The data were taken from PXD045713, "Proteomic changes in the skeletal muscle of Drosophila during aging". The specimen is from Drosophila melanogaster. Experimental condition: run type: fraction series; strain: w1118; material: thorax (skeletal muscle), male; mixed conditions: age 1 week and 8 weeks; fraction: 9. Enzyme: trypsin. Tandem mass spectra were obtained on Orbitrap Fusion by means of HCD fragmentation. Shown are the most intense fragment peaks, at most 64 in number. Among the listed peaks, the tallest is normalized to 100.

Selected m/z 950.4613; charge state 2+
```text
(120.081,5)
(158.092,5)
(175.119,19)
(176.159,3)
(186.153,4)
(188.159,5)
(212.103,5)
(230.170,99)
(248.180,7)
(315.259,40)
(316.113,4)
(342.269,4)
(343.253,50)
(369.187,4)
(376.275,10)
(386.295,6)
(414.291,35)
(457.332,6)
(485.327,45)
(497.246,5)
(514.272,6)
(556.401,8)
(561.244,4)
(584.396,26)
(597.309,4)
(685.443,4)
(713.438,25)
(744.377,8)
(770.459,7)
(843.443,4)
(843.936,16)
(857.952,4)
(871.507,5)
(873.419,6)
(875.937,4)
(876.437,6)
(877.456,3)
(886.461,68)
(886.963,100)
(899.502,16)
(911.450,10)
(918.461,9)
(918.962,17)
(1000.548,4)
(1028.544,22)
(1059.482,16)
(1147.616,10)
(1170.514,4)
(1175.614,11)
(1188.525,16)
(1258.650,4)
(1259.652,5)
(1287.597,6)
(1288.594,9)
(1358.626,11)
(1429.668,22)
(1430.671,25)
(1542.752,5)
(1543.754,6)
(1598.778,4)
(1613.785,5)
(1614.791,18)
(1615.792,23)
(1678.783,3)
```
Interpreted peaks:
immonium F 120.081
y1-NH3 158.092
y1 175.119
tag ion 230.170
a1 315.259
EGE internal 316.113
b1 343.253
a2 386.295
b2 414.291
a3 457.332
b3 485.327
y4-CH4SO 514.272
a4 556.401
y4-NH3 561.244
b4 584.396
a5 685.443
b5 713.438
b6 770.459
a7 871.507
b7 899.502
p-CH4SO 2+ 918.461
p-CH4SO 2+ 13C 918.962
a8 1000.548
b8 1028.544
a9 1147.616
b9 1175.614
b10-CH4SO 1258.650
b10-CH4SO 13C 1259.652
Ranking: {"[+229.1629]-IAAVEGEEFM[+15.9949]QQM[+15.9949]R": "99%"}
Modifications: a TMT 6/10/11-plex tag on the N-terminus, oxidation on M10 and oxidation on M13 | Protein: Stretchin-Mlck, isoform R (Strn-Mlck, A1ZA73) | Protein positions: 416-429 | Organism: Drosophila melanogaster | Observed mass: 1898.908 Da